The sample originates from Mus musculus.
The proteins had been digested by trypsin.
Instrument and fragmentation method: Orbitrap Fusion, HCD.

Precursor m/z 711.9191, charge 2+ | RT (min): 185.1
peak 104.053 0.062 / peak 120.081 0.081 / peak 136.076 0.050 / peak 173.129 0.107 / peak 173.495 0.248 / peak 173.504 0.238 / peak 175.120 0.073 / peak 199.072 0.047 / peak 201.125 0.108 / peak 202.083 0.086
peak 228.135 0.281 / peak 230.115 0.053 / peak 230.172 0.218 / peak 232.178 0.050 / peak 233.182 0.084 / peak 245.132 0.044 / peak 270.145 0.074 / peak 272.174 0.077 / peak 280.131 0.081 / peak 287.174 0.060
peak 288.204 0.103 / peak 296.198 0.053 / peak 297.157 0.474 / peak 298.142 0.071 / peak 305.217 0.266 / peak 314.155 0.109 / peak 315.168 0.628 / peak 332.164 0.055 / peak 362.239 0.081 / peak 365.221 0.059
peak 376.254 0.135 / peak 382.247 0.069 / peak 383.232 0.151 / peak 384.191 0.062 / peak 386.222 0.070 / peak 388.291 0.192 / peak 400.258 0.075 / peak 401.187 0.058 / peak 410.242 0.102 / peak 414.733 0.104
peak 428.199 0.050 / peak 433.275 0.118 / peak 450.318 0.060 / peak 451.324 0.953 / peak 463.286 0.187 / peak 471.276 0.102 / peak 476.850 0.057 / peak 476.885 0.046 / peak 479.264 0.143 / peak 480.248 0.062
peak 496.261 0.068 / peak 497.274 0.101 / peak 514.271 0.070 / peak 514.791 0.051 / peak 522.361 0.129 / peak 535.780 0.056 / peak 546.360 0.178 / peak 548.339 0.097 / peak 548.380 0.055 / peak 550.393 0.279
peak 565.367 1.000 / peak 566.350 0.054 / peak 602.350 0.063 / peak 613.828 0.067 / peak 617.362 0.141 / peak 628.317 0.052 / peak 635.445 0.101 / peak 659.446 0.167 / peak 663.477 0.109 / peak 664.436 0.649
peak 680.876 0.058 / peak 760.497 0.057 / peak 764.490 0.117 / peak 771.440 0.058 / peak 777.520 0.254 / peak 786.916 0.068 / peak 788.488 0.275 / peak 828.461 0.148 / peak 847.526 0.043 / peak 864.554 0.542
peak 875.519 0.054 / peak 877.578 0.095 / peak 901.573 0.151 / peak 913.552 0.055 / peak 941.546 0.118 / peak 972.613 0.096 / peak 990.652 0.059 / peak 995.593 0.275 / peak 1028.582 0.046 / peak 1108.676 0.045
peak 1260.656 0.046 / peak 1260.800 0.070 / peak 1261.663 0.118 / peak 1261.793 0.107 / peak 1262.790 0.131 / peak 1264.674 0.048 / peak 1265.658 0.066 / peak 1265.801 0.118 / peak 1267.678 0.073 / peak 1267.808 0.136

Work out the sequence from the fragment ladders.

The neutral mass of the precursor (m/z 711.9191, 2+) is 1421.824 Da.

y ions in order from the C-terminus, measured from water plus a proton (19.018):
y1 451.324: +432.306 = K(+304.21)
y2 565.367: +114.043 = N
y3 664.436: +99.069 = V
y4 777.520: +113.084 = L/I
y5 864.554: +87.034 = S
y6 995.593: +131.039 = M
y7 1108.676: +113.083 = L/I
Step from the final y ion to the whole peptide (MH+): 314.15 = maybe Q + W; order not shown

b series from the N-terminal end, starting value H+ (1.007):
b2 228.135: +227.128 = maybe A + R, or L/I + N, or Q + V; order not shown
b3 315.168: +87.033 = S

That gives <227.128>SLMSLVNK(+304.21); these steps do not settle the rest. L is written for L/I.

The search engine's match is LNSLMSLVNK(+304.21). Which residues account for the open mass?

227.128 Da is LN, whose residues add up to 227.127.
Peptide mass: 1421.824 Da (calculated).

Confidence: high, 99%
Peaks accounted for:
m/z 565.367: y2
m/z 451.324: y1
m/z 664.436: y3
m/z 315.168: b3
m/z 864.554: y5
m/z 297.157: b3-H2O
m/z 228.135: b2
m/z 995.593: y6
m/z 305.217: cleaved tag
m/z 777.520: y4
m/z 314.155: internal-SLM-H2O
m/z 201.125: internal-SL
m/z 173.129: internal-SL-CO
m/z 410.242: b4-H2O
m/z 548.339: y2-NH3
m/z 202.083: internal-NS
m/z 298.142: b3-NH3
m/z 104.053: Imm-M
m/z 287.174: a3
m/z 760.497: y4-NH3
m/z 332.164: internal-SLM
m/z 628.317: b6-H2O
m/z 1108.676: y7
m/z 245.132: internal-LM
m/z 847.526: y5-NH3